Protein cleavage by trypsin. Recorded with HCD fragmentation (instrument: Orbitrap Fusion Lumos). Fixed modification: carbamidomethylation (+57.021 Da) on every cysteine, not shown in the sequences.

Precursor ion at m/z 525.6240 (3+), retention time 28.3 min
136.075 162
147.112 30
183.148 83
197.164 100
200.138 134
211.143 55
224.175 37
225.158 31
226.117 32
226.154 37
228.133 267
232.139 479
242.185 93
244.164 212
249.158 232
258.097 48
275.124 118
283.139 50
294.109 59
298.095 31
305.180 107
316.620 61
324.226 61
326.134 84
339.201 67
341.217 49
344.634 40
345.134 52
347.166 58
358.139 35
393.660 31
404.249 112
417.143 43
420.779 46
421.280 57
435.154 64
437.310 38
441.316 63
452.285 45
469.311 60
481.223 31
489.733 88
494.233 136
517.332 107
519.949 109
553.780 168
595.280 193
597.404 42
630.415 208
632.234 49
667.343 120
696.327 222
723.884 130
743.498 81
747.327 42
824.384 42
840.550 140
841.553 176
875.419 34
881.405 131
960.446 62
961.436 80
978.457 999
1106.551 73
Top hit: KLNIKPGQTTFDGR
Confidence in the match: high, 99%
Elemental formula: C69H115N21O21; Calculated monoisotopic mass: 1573.8576 Da; Precursor mass error: -4.7 ppm; Backbone bonds with an ion: 11 of 13; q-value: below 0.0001; Precursor neutral mass: 1573.850 Da
Fragment matches: 200.138 -> internal LN-CO, 224.175 -> b2-H2O, 225.158 -> b2-NH3, 226.154 -> b4-H2O^2+, 228.133 -> internal LN, 232.139 -> y2, 242.185 -> b2, 283.139 -> internal PGQ, 339.201 -> b3-NH3, 341.217 -> internal LNI, 347.166 -> y3, 441.316 -> a4, 452.285 -> b4-NH3, 469.311 -> b4, 481.223 -> y9-NH3^2+, 489.733 -> y9^2+, 494.233 -> y4, 519.949 -> prec-NH3^3+, 553.780 -> y10^2+, 595.280 -> y5, 597.404 -> b5, 667.343 -> y12^2+, 696.327 -> y6, 723.884 -> y13^2+, 824.384 -> y7, 881.405 -> y8, 960.446 -> y9-H2O, 961.436 -> y9-NH3, 978.457 -> y9, 1106.551 -> y10